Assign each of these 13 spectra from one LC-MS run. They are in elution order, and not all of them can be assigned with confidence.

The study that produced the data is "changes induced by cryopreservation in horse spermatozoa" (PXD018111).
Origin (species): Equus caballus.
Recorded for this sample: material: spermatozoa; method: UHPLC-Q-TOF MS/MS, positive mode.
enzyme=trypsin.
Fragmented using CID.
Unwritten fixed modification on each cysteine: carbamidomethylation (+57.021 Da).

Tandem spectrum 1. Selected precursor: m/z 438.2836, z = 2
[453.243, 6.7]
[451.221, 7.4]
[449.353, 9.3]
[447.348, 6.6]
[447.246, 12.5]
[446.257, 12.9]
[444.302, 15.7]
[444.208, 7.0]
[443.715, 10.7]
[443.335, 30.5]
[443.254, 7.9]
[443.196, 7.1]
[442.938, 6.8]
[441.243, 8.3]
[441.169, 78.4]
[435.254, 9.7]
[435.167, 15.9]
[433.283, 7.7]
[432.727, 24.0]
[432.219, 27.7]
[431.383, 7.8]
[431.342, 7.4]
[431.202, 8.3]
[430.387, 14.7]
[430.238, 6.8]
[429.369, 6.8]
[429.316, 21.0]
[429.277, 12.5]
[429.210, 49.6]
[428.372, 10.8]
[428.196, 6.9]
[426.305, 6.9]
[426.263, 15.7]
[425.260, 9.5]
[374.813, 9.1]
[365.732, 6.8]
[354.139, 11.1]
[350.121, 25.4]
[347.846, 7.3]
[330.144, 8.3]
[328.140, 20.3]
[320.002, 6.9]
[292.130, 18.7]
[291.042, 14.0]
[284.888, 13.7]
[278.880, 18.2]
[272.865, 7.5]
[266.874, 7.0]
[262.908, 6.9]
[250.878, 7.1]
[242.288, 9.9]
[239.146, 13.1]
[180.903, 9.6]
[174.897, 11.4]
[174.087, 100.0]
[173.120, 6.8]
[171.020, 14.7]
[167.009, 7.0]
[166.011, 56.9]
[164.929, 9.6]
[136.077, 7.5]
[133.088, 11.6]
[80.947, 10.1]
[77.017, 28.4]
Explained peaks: nothing assigned
Proposed peptide: no peptide assigned

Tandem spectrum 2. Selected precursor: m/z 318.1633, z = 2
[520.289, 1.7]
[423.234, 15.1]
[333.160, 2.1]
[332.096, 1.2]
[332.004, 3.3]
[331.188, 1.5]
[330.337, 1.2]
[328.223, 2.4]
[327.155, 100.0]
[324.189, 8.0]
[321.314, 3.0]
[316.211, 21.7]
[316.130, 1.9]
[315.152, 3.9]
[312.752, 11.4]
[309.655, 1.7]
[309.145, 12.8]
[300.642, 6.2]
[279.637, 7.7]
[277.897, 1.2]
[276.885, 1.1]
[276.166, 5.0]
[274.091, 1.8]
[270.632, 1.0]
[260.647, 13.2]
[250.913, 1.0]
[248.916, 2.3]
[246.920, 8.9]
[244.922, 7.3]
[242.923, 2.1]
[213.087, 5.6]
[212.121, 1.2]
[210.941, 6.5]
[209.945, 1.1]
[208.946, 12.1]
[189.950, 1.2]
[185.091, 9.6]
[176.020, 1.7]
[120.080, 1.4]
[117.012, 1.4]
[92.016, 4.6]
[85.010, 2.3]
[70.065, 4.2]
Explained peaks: nothing assigned
Proposed peptide: unknown

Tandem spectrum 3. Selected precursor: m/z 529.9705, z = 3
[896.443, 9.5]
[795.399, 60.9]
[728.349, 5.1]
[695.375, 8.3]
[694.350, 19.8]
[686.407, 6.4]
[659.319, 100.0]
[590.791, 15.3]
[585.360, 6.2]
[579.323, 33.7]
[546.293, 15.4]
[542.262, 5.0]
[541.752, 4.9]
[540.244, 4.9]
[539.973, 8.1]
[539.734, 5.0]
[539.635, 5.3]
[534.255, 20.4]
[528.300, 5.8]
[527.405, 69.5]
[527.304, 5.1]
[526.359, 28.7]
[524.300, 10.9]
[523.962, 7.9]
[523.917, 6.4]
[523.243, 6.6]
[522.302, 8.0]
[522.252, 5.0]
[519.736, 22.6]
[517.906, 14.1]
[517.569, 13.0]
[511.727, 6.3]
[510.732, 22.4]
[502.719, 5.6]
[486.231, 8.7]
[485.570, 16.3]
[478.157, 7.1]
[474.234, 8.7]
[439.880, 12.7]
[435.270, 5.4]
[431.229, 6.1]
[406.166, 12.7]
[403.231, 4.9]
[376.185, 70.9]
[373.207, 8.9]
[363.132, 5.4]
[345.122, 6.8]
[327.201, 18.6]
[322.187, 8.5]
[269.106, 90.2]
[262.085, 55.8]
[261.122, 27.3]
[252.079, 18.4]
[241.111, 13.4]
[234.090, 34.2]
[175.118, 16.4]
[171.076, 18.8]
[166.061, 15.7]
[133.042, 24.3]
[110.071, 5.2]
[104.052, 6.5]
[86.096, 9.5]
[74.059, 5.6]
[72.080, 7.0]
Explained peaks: [(72.080, "immonium V"), (74.059, "y1 2+"), (86.096, "immonium L/I"), (373.207, "y3"), (523.962, "prec-H2O 3+"), (524.300, "prec-NH3 3+"), (585.360, "y5"), (686.407, "y6")]
Proposed peptide: KKNTSTELTIVPEK, 90%
Error: +1.1 ppm
Matched intensity: 6%
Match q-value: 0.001
From protein: LRRC37A/B like protein 1 C-terminal domain-containing protein (LOC100063851, A0A9L0T5T2)
Organism: Equus caballus
Order not fixed by the main ion series: K1-L8, I10-V11, P12-E13

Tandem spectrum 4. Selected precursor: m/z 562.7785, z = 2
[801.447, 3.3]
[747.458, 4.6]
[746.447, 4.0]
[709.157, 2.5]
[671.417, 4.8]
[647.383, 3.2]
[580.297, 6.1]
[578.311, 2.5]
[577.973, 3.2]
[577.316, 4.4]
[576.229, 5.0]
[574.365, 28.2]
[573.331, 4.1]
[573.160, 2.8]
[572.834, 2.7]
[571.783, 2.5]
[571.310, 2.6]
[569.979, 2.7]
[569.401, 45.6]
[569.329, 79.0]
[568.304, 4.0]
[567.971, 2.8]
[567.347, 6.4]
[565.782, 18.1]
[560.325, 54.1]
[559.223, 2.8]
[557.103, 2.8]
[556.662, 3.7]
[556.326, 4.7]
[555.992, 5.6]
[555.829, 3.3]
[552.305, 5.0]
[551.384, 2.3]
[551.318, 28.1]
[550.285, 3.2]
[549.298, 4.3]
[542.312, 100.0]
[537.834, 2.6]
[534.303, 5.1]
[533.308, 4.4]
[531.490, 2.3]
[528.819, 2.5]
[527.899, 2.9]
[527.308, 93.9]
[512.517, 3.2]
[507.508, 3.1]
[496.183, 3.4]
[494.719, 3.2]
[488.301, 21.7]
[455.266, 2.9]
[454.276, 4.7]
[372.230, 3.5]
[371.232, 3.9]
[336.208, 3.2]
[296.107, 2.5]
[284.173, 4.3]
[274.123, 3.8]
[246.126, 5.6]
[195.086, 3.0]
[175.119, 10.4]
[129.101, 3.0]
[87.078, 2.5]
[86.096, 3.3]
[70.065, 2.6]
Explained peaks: nothing assigned
Proposed peptide: no reliable match

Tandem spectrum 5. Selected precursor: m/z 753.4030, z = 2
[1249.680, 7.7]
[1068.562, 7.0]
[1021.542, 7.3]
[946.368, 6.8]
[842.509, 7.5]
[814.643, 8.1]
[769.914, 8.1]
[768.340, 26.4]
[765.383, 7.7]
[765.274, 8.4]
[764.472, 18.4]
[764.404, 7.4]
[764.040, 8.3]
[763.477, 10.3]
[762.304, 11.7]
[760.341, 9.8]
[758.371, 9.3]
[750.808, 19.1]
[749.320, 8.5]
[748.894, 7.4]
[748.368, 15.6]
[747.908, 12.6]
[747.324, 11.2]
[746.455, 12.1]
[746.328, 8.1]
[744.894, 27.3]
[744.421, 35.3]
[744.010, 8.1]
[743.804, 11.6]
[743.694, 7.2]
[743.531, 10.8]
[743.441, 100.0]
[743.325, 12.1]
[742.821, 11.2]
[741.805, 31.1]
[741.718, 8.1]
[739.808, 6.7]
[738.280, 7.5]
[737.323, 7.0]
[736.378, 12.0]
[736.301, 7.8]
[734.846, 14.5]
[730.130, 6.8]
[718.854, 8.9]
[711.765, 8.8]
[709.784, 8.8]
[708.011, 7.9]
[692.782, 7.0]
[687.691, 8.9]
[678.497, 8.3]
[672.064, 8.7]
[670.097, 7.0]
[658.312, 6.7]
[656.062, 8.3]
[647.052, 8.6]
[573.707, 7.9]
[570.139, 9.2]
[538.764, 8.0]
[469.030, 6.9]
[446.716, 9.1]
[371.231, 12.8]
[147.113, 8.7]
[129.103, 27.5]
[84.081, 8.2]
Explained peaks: [(84.081, "immonium K-NH3"), (129.103, "y1-H2O"), (147.113, "y1"), (371.231, "b3"), (744.894, "prec-NH3 2+"), (1068.562, "b10")]
Proposed peptide: EKLDQVANAVYQK, 90%
Error: +1.9 ppm
Matched intensity: 12%
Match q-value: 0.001
Order not fixed by the main ion series: E1-L3, D4-V10, Y11-Q12

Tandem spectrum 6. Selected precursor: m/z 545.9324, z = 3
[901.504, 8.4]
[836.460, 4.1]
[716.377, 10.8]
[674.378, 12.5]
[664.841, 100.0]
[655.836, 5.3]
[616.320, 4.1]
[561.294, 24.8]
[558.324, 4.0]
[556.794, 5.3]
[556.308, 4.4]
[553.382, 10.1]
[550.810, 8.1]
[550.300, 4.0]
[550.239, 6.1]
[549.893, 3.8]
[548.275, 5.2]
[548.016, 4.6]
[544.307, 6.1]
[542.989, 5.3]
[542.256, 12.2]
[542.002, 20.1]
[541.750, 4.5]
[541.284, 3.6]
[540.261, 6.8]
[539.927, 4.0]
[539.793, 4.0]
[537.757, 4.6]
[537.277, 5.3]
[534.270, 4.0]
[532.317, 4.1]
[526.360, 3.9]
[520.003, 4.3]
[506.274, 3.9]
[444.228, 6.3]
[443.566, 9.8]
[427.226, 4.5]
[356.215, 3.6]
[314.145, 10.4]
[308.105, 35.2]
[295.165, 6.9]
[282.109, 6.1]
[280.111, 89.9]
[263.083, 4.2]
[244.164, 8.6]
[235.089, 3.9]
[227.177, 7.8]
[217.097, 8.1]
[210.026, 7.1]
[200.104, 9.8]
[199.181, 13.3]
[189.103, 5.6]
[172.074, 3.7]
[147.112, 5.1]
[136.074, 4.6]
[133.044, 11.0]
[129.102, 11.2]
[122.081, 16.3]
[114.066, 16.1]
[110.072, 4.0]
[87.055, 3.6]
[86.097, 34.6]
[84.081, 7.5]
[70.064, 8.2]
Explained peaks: [(70.064, "immonium P"), (84.081, "immonium K-NH3"), (86.097, "immonium L/I"), (87.055, "immonium N"), (110.072, "immonium H"), (129.102, "y1-H2O"), (133.044, "a1"), (136.074, "immonium Y"), (147.112, "y1"), (244.164, "y2"), (280.111, "a2"), (308.105, "b2"), (443.566, "y12 3+"), (506.274, "y9 2+"), (539.927, "prec-H2O 3+"), (540.261, "prec-NH3 3+"), (616.320, "y11 2+"), (655.836, "y12-H2O 2+"), (664.841, "y12 2+")]
Proposed peptide: CFPGYGMNSLKHPK, 90%
Error: +3.4 ppm
Matched intensity: 52%
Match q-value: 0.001
From protein: Zona pellucida binding protein (ZPBP, A0A3Q2GWC0)
Organism: Equus caballus
Order not fixed by the main ion series: C1-F2, G4-Y5, G6-H12

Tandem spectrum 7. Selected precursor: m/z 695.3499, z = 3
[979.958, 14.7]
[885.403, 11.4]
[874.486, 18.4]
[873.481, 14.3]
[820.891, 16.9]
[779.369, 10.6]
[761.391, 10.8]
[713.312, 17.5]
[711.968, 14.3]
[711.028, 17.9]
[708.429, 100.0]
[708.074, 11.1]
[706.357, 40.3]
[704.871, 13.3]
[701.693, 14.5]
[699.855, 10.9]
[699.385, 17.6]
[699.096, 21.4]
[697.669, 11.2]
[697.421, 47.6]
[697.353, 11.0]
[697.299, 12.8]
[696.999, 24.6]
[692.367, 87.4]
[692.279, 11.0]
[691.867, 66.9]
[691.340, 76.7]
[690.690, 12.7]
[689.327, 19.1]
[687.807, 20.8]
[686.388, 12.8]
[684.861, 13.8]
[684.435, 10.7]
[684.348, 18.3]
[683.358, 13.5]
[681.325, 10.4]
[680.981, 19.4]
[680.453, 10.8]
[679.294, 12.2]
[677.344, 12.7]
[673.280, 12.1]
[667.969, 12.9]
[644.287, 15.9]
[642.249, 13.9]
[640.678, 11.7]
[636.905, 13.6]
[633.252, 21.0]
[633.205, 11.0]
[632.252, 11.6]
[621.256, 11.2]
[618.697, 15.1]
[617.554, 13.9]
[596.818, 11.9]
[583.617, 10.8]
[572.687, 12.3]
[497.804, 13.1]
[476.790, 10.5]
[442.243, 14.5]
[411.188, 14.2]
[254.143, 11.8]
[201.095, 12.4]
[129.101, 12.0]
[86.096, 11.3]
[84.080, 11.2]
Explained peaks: nothing assigned
Proposed peptide: unknown

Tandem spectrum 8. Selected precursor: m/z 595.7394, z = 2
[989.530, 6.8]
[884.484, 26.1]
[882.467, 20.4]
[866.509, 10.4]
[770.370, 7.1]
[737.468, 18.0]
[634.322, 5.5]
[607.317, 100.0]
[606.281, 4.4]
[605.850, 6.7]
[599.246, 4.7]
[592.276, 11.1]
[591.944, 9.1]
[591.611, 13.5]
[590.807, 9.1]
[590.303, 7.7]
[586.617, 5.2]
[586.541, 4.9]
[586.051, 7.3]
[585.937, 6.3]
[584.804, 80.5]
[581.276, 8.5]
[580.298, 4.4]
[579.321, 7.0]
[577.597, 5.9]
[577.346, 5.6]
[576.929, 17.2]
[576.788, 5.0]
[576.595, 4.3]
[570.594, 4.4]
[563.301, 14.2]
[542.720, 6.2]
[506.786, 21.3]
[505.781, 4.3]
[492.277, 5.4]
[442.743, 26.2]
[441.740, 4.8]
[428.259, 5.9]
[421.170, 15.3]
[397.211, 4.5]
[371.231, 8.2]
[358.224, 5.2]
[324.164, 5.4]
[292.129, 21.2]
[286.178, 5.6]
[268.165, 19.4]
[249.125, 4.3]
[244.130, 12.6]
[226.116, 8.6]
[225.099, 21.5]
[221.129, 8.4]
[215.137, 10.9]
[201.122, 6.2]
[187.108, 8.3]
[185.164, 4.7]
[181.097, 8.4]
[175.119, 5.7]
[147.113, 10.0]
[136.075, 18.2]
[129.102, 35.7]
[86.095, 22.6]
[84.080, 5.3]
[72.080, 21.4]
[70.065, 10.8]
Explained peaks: nothing assigned
Proposed peptide: no peptide assigned

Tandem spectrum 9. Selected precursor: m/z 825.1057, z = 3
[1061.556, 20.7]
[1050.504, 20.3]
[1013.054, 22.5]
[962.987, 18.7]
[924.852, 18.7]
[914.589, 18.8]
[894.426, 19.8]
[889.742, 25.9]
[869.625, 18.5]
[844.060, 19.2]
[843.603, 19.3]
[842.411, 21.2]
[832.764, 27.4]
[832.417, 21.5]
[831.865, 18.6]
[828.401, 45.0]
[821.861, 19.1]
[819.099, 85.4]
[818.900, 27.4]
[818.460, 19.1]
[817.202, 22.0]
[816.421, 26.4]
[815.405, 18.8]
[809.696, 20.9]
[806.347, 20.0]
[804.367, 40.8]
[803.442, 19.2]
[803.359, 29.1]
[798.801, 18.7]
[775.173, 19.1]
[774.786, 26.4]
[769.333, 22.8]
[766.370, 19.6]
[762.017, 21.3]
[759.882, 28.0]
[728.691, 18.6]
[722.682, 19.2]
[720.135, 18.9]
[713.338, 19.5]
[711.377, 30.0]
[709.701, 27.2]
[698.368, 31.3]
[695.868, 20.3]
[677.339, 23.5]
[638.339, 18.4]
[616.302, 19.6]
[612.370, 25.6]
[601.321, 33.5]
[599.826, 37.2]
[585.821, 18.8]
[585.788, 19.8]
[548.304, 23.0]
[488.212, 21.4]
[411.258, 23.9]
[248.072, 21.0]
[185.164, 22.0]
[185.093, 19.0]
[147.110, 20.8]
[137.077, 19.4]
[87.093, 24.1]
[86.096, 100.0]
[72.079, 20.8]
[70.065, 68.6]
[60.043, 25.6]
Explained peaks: [(60.043, "immonium S"), (72.079, "immonium V"), (86.096, "immonium L/I"), (147.110, "y1"), (548.304, "y5"), (599.826, "b10 2+"), (601.321, "b5"), (638.339, "y11 2+"), (711.377, "b6-H2O"), (759.882, "y13 2+"), (816.421, "y14 2+"), (819.099, "prec-H2O 3+"), (1013.054, "b17 2+")]
Proposed peptide: [+42.0106]-STIKEQLIENLIEEDKVSQSK, 80%; else STIK[+42.0106]EQLIENLIEEDKVSQSK, 10%
These differ only in where the modification sits.
From protein: L-lactate dehydrogenase (LDHC, A0A5F5PIH4)
Organism: Equus caballus

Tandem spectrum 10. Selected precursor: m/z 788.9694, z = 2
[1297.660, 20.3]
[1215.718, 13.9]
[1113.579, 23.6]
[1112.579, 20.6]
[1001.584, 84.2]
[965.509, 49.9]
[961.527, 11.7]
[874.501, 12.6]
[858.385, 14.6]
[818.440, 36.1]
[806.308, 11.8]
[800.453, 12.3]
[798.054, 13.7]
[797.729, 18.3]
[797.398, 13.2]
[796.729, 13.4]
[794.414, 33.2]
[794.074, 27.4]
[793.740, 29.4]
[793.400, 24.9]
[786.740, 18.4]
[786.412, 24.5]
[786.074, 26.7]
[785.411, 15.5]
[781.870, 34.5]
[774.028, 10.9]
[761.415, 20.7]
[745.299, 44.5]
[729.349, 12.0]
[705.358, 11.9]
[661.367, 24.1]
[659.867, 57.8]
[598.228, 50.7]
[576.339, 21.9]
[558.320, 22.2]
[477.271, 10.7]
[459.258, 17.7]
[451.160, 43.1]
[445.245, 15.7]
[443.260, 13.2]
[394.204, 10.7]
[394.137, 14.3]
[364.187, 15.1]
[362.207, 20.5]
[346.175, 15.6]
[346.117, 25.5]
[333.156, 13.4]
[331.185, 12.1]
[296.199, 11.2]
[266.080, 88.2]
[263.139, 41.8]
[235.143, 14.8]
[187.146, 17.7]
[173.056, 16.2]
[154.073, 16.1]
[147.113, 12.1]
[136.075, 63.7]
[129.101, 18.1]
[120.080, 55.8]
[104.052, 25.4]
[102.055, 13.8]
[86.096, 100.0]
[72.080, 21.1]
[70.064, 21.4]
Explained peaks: [(70.064, "immonium P"), (72.080, "immonium V"), (86.096, "immonium L/I"), (129.101, "y1-H2O"), (136.075, "immonium Y"), (147.113, "y1"), (235.143, "a2"), (263.139, "b2"), (346.175, "int(YVT-H2O)"), (362.207, "b3"), (364.187, "int(YVT)"), (445.245, "b4-H2O"), (477.271, "int(YVTL)"), (576.339, "b5"), (1001.584, "y9"), (1215.718, "y11")]
Proposed peptide: VYVTLPDTTITLLK, 90%
Error: +7.5 ppm
Matched intensity: 30%
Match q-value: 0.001
From protein: Zonadhesin (ZAN, A0A9L0S0J2)
Organism: Equus caballus
Order not fixed by the main ion series: V1-Y2, T4-L5, P6-L13

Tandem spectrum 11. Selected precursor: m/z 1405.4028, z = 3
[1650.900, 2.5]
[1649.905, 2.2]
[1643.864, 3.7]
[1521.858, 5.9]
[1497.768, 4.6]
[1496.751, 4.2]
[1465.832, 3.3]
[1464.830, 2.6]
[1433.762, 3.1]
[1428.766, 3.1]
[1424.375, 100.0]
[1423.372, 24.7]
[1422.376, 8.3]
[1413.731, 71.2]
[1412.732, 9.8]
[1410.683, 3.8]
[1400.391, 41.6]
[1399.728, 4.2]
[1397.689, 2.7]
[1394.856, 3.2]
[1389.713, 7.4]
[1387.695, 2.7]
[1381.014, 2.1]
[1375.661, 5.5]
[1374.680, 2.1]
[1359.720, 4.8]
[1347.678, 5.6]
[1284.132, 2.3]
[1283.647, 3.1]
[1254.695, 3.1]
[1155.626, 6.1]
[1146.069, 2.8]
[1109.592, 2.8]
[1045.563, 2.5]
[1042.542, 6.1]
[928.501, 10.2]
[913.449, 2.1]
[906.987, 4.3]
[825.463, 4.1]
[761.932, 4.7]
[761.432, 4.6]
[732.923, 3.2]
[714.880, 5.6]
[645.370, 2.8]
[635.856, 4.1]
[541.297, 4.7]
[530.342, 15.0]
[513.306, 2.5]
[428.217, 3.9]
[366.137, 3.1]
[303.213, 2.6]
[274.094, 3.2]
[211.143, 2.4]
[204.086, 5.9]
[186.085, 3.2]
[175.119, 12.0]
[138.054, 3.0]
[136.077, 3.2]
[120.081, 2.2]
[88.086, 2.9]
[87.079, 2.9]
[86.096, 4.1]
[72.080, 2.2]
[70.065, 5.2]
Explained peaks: [(70.065, "immonium P"), (72.080, "immonium V"), (86.096, "immonium L/I"), (120.081, "immonium F"), (136.077, "immonium Y"), (175.119, "y1"), (303.213, "y2"), (428.217, "b4"), (513.306, "a5"), (530.342, "y4"), (541.297, "b5"), (645.370, "y5"), (732.923, "y12 2+"), (761.432, "y13 2+"), (761.932, "y13 2+ isotope"), (825.463, "y14 2+"), (906.987, "y15 2+"), (913.449, "b8-NH3"), (928.501, "y7"), (1042.542, "y8"), (1155.626, "y9"), (1254.695, "y10"), (1359.720, "y22 2+"), (1399.728, "prec-NH3 3+"), (1464.830, "y12"), (1465.832, "y12 isotope"), (1496.751, "b12"), (1521.858, "y13"), (1643.864, "b27 2+"), (1649.905, "y14"), (1650.900, "y14 isotope")]
Proposed peptide: ALNEINQFYQKFPQYLQYLYQGPIVLNPWDQVKR, 90%
Error: +1.8 ppm
Matched intensity: 29%
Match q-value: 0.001
From protein: Alpha-S2-casein (CSN1S2, P02663)
Organism: Bos taurus
Order not fixed by the main ion series: A1-E4, N6-F12, P13-L19, P23-I24, P28-W29, Q31-V32

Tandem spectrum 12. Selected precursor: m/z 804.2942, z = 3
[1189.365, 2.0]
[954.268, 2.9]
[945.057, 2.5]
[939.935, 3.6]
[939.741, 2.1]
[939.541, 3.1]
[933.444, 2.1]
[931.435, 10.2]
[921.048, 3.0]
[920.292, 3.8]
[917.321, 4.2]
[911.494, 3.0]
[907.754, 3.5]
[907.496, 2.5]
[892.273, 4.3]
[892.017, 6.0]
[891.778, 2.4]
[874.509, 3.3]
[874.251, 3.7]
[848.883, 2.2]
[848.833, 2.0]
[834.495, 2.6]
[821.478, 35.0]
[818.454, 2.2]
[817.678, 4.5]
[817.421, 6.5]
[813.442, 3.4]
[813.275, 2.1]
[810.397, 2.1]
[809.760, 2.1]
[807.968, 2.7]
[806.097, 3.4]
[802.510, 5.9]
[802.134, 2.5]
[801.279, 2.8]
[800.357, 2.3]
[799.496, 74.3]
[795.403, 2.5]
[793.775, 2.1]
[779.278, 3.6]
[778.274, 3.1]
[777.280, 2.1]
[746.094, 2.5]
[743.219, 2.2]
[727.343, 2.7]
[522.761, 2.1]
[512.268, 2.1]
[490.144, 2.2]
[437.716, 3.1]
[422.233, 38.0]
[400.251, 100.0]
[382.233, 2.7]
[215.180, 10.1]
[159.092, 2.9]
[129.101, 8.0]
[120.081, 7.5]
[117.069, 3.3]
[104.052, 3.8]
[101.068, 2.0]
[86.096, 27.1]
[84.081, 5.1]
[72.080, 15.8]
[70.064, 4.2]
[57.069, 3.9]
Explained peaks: nothing assigned
Proposed peptide: no reliable match

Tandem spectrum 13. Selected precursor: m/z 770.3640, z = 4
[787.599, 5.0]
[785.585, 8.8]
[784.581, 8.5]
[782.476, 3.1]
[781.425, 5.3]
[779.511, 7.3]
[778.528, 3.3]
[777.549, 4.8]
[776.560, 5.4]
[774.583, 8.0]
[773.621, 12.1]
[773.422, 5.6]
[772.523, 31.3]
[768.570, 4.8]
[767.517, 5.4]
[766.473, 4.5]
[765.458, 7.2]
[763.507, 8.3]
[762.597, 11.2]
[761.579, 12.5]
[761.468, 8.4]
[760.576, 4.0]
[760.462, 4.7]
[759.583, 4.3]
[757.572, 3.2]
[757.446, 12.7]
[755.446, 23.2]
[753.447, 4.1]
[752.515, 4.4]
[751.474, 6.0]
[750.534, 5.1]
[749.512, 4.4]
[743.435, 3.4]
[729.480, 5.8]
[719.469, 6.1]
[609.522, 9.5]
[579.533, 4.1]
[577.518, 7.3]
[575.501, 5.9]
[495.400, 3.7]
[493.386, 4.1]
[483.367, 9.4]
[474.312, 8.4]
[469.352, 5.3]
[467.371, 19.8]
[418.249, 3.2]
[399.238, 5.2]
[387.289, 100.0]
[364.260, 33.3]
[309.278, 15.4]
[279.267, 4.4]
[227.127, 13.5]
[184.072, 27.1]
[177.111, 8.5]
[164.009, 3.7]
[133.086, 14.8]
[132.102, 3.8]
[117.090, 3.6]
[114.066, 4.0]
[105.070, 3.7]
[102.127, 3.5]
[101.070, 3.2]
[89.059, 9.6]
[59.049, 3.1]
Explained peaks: nothing assigned
Proposed peptide: no reliable match